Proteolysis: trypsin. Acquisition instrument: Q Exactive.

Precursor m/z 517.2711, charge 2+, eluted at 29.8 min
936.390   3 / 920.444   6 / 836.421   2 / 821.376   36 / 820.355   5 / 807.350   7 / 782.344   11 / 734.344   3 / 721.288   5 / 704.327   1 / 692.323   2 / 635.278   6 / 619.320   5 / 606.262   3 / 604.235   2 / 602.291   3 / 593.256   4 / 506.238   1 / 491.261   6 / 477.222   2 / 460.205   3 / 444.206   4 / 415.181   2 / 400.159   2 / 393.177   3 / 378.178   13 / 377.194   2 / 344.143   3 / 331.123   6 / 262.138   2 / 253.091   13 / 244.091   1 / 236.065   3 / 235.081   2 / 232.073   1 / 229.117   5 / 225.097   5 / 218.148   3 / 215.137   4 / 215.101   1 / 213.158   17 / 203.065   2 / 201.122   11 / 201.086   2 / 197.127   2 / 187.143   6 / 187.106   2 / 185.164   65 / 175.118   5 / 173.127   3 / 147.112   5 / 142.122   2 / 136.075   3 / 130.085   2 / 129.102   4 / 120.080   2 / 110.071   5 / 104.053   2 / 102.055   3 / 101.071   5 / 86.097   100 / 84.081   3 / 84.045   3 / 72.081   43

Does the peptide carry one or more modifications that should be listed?
Yes. Mods: carbamidomethylation on C7.

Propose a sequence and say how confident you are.
IVSDQLC(+57.02)AK (high, 99%)

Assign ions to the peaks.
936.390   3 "n/a" / 920.444   6 "y8" / 836.421   2 "n/a" / 821.376   36 "y7" / 820.355   5 "n/a" / 807.350   7 "n/a" / 782.344   11 "n/a" / 734.344   3 "y6" / 721.288   5 "n/a" / 704.327   1 "n/a" / 692.323   2 "n/a" / 635.278   6 "n/a" / 619.320   5 "y5" / 606.262   3 "n/a" / 604.235   2 "n/a" / 602.291   3 "y5-NH3" / 593.256   4 "n/a" / 506.238   1 "n/a" / 491.261   6 "y4" / 477.222   2 "n/a" / 460.205   3 "n/a" / 444.206   4 "SDQL internal" / 415.181   2 "n/a" / 400.159   2 "n/a" / 393.177   3 "n/a" / 378.178   13 "y3" / 377.194   2 "n/a" / 344.143   3 "n/a" / 331.123   6 "SDQ internal" / 262.138   2 "n/a" / 253.091   13 "n/a" / 244.091   1 "DQ internal" / 236.065   3 "n/a" / 235.081   2 "n/a" / 232.073   1 "C(+57.02)A internal" / 229.117   5 "n/a" / 225.097   5 "n/a" / 218.148   3 "y2" / 215.137   4 "n/a" / 215.101   1 "n/a" / 213.158   17 "b2" / 203.065   2 "SD internal" / 201.122   11 "y2-NH3" / 201.086   2 "n/a" / 197.127   2 "n/a" / 187.143   6 "n/a" / 187.106   2 "VS internal" / 185.164   65 "a2" / 175.118   5 "n/a" / 173.127   3 "n/a" / 147.112   5 "y1" / 142.122   2 "n/a" / 136.075   3 "n/a" / 130.085   2 "y1-NH3" / 129.102   4 "y1-H2O" / 120.080   2 "n/a" / 110.071   5 "n/a" / 104.053   2 "n/a" / 102.055   3 "n/a" / 101.071   5 "Q immonium" / 86.097   100 "L/I immonium" / 84.081   3 "K-NH3 immonium" / 84.045   3 "Q-NH3 immonium" / 72.081   43 "V immonium"
Probable second peptide in the scan: LTVDEAC(+57.02)AR (2+, m/z 517.75): y1 175.118, b2 215.137, y4 477.222, y5 606.262, y6 721.288, y7 820.355